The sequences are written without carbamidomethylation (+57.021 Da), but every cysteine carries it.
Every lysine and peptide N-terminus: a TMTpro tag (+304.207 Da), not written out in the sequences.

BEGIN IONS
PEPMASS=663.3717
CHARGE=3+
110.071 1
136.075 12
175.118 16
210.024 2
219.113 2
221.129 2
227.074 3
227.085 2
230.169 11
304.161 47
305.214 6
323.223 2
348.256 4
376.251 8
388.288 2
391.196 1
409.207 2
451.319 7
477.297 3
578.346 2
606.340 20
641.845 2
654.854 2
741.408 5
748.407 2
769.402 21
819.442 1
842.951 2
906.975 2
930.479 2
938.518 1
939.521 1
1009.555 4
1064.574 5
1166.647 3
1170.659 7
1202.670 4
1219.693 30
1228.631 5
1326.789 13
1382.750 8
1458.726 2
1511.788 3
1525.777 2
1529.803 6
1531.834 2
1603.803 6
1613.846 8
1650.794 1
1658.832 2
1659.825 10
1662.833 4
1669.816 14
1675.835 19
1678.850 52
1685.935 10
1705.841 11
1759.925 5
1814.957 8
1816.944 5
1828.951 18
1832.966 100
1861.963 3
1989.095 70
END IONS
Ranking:
1. ATEYPLASKDER | very high
Elemental formula: C75[13C]14H144N18[15N]4O28
Theoretical neutral mass: 1987.0872 Da
Mass error: +3.1 ppm
Intensity explained: 31%
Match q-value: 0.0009
Measured neutral mass: 1987.093 Da
Order not fixed by the main ion series: P5-L6, S8-D10
Ion assignments: 136.075 [imm Y] | 175.118 [y_1] | 304.161 [y_2] | 305.214 [cleaved tag] | 348.256 [a_1] | 376.251 [b_1] | 477.297 [b_2] | 578.346 [a_3] | 606.340 [b_3] | 741.408 [a_4] | 769.402 [b_4] | 938.518 [y_5] | 939.521 [y_5 isotope] | 1009.555 [y_6] | 1202.670 [y_8-NH3] | 1219.693 [y_8] | 1382.750 [y_9] | 1511.788 [y_10]

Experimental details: Protein digestion was performed with trypsin. MS/MS acquired on Orbitrap Exploris 480. Fragments with a clear isotope pattern were recalculated as singly charged ions.